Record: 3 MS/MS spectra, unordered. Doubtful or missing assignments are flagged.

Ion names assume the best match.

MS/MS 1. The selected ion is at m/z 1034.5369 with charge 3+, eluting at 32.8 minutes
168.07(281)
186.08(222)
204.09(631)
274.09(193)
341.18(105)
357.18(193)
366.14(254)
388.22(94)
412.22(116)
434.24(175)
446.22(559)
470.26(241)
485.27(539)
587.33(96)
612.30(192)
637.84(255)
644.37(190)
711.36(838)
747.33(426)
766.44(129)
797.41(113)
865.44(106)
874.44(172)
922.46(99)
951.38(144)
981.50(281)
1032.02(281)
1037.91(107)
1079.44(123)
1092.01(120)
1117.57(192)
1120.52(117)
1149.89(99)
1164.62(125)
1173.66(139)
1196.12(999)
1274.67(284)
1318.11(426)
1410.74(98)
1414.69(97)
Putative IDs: unassigned

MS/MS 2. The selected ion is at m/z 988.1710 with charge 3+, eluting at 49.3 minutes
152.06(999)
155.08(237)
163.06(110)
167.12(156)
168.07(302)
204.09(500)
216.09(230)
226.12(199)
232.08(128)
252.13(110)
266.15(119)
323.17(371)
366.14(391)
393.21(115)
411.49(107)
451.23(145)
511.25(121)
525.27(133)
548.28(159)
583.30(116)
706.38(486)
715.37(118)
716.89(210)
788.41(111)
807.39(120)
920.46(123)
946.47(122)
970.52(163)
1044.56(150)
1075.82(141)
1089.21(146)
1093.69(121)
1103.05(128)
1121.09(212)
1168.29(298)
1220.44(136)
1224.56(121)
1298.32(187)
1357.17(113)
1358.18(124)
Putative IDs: none found

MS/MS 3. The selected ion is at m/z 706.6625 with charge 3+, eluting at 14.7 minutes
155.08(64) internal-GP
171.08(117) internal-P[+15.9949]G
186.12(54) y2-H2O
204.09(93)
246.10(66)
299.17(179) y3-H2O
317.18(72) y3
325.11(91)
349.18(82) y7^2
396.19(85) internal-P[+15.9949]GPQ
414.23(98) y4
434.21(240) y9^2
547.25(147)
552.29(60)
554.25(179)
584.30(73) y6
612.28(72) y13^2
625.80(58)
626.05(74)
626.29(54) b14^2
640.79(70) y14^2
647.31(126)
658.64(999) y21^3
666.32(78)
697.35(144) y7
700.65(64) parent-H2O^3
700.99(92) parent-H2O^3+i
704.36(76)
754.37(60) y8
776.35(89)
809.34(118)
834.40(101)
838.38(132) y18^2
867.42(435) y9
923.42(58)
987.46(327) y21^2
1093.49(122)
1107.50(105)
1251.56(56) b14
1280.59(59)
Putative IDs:
  GSP[+15.9949]GKP[+15.9949]GPQGPSGDP[+15.9949]GP[+15.9949]P[+15.9949]GPP[+15.9949]GK: unlikely

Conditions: Proteolysis was carried out with trypsin. The spectra were recorded with HCD fragmentation.